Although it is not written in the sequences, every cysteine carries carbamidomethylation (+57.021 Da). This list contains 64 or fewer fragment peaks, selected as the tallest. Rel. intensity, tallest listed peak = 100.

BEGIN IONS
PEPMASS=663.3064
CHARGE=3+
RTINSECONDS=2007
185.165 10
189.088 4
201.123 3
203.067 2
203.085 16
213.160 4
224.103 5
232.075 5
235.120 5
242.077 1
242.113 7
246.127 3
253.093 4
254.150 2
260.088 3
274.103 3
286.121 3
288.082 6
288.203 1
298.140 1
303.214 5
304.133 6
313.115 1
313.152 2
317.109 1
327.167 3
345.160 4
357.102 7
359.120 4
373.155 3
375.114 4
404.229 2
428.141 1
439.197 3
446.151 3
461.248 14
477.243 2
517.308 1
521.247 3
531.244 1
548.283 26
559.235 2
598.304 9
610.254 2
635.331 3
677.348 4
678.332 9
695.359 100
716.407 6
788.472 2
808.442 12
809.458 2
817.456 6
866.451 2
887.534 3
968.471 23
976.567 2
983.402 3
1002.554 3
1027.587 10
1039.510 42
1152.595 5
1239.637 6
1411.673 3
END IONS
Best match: MATSADGDSIACIPHGTQR, probability 0.99
PTMs: only the fixed ones
Formula: C79H130N26O30S2
Precursor mass error: +4.3 ppm
Bonds covered: 12 of 18
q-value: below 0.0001
From protein: Uncharacterized protein (LMXM_14_0260, E9APL9)
Protein positions: 547-565
Protein's organism: Leishmania mexicana
Observed mass: 1986.897 Da
Residues the ladder does not order: M1-A2, S4-D6, G7-D8, T17-R19
Labelled peaks: [(189.088, "internal TS"), (201.123, "internal SI"), (203.067, "internal DS"), (203.085, "b2"), (232.075, "internal AC"), (235.120, "internal PH"), (242.077, "internal GDS-H2O"), (260.088, "internal GDS"), (274.103, "internal SAD"), (286.121, "b3-H2O"), (288.082, "internal DGD"), (304.133, "b3"), (345.160, "internal IAC"), (359.120, "internal ADGD"), (373.155, "b4-H2O"), (375.114, "internal DGDS"), (404.229, "y3"), (461.248, "y4"), (521.247, "internal PHGTQ"), (598.304, "y5"), (677.348, "y6-H2O"), (678.332, "y6-NH3"), (695.359, "y6"), (808.442, "y7"), (968.471, "y8"), (1039.510, "y9"), (1152.595, "y10"), (1239.637, "y11"), (1411.673, "y13")]

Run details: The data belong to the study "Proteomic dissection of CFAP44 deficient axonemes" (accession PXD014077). Species of origin: Leishmania mexicana MHOM/GT/2001/U1103. Protease for the digest: trypsin. The fragmentation method was HCD, and the measurements were made on Q Exactive.